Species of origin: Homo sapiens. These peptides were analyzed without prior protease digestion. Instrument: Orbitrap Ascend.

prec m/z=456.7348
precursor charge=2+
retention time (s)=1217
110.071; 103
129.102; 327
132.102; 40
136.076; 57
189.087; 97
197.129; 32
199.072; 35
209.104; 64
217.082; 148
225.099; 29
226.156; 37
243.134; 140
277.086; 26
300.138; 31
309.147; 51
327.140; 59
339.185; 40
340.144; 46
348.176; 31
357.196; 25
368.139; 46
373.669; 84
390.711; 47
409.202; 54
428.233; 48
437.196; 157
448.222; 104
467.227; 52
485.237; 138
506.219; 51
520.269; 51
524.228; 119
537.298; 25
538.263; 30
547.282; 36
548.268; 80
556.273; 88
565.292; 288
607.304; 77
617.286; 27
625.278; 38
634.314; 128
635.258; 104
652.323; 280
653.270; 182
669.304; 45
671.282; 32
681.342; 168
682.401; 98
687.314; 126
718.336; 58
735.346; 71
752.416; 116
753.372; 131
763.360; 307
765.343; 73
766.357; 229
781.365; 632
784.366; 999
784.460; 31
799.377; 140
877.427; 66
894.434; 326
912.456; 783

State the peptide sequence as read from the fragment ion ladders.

A neutral mass of 911.455 Da follows from the precursor at m/z 456.7348 with charge 2+.

Stepping through the y ions from the C-terminus, beginning from water plus a proton (19.018):
y1 132.102: +113.084 = L/I
y3 348.176: +216.074 = a gap that may be C + L/I, or D + T, or E + S (this step gives no order)
y4 485.237: +137.061 = H
y5 556.273: +71.036 = A
y6 687.314: +131.041 = M
y7 784.366: +97.052 = P
Interval from the last y ion to the full peptide (MH+): 128.10 = K

b-ion series, N-terminus onward, starting at 1.007 (a proton):
b2 226.156: +225.149 = a gap that may be K + P (this step gives no order)
b3 357.196: +131.040 = M
b4 428.233: +71.037 = A
b5 565.292: +137.059 = H
b6 652.323: +87.031 = S
b7 781.365: +129.042 = E
What is left from the last b ion to MH+ less water: 113.09 = L/I

Record: peptide KPMAHSEL, matched; mass 911.453 Da, calculated. The ladders do not distinguish L from I.

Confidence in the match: confident
Peak annotations: 110.071 imm H | 132.102 y1 | 189.087 int(SE-CO) | 199.072 int(SE-H2O) | 209.104 int(AH) | 217.082 int(SE) | 225.099 int(HS) | 226.156 b2 | 243.134 y2-H2O | 300.138 int(PMA) | 339.185 b3-H2O | 340.144 int(MAH) | 348.176 y3 | 357.196 b3 | 428.233 b4 | 437.196 int(PMAH) | 448.222 precursor-NH3 2+ | 467.227 y4-H2O | 485.237 y4 | 524.228 int(PMAHS) | 537.298 a5 | 538.263 y5-H2O | 547.282 b5-H2O | 548.268 b5-NH3 | 556.273 y5 | 565.292 b5 | 634.314 b6-H2O | 652.323 b6 | 653.270 int(PMAHSE) | 669.304 y6-H2O | 687.314 y6 | 753.372 a7 | 763.360 b7-H2O | 766.357 y7-H2O | 781.365 b7 | 784.366 y7 | 912.456 precursor